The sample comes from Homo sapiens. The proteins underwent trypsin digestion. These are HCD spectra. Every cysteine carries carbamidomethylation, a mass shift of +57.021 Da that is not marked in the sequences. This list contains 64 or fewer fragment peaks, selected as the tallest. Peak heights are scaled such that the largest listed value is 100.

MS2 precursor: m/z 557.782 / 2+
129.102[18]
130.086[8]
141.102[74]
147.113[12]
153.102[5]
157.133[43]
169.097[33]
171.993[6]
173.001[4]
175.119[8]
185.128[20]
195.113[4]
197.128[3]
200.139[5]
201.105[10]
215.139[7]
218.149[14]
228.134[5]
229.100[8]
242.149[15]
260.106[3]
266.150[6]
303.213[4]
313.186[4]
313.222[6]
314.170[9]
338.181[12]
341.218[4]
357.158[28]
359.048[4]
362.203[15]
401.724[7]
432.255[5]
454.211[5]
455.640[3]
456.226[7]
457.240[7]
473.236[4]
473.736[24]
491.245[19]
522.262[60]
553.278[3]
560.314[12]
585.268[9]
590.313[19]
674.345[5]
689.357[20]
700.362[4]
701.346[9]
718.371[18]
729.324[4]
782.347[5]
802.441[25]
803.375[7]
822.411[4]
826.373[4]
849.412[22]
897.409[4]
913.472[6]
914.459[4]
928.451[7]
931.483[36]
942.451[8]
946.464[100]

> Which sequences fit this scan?
APPMQVEGSAK
Certainty: almost certain
Other contenders: n/a

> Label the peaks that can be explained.
- y1+, 147.113
- y2+, 218.149
- y4+, 362.203
- y5+, 491.245
- y6+, 590.313
- y7+, 718.371
- y8+, 849.412
- y9+, 946.464
- y9++, 473.736
- y10++, 522.262
- b2+, 169.097
- b3+, 266.150
- b9+, 897.409
- y1-H2O+, 129.102
- y1-NH3+, 130.086
- y2-H2O+, 200.139
- y5-H2O+, 473.236
- y7-H2O+, 700.362
- y7-NH3+, 701.346
- y9-H2O+, 928.451
- a2+, 141.102
- int(PP), 195.113
- int(PM-CO), 201.105
- int(QV), 228.134
- int(PM), 229.100
- int(MQ), 260.106
- int(PMQ), 357.158
- int(PPMQ), 454.211
- int(PMQV), 456.226
- int(PPMQV), 553.278
- int(PMQVE), 585.268

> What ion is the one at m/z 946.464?
It is y9+ at m/z 946.464: the last 9 residues (PMQVEGSAK), charge 1+.

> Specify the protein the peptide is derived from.
Histone-lysine N-methyltransferase 2A (KMT2A, Q03164), residues 2500 to 2510.

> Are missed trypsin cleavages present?
The peptide contains none.

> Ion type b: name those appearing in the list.
b2, b3 and b9.